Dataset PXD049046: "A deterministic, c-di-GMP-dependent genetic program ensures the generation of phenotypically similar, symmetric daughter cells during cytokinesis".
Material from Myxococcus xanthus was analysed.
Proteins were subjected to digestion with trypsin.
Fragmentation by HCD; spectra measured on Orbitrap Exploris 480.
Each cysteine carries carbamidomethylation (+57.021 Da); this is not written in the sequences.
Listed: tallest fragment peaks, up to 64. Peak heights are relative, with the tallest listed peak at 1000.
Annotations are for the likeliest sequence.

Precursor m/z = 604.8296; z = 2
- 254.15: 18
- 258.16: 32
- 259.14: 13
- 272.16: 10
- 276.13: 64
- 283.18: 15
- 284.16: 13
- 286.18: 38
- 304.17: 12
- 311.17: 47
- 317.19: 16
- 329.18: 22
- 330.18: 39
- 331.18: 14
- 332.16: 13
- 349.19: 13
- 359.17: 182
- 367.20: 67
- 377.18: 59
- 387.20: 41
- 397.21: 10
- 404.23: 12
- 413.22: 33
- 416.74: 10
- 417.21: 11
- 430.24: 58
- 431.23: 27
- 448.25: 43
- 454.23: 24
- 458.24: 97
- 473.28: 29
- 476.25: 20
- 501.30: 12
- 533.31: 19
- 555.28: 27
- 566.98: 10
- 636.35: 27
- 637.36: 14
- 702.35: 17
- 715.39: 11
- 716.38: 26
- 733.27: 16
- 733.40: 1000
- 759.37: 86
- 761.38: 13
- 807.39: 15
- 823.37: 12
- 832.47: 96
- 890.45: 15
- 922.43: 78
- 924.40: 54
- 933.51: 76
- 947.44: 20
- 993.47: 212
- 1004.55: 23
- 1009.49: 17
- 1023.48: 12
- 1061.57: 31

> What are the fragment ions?
317.19 y3 +AAR, 473.28 y5 +GV, 636.35 y6 +Y, 733.40 y7 +P, 367.20 y7^2+, 832.47 y8 +V, 416.74 y8^2+, 933.51 y9 +T, 1004.55 y10 +A, 1061.57 y11 +G, 276.13 b3 +FGA, 377.18 b4 +T, 476.25 b5 +V, 716.38 y7-NH3, 359.17 b4-H2O, 458.24 b5-H2O, 349.19 a4, 448.25 a5, 254.15 int ATV-H2O, 272.16 int ATV, 329.18 int GATV, 417.21 int VPYG

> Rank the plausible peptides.
FGATVPYGVAAR (0.90)

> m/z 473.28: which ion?
The peak at m/z 473.28 comes from y5, that is, the last 5 residues (GVAAR), charge 1+.

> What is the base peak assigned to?
You are looking at y7 at m/z 733.40, which corresponds to the last 7 residues (PYGVAAR), charge 1+.

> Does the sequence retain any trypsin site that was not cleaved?
None present.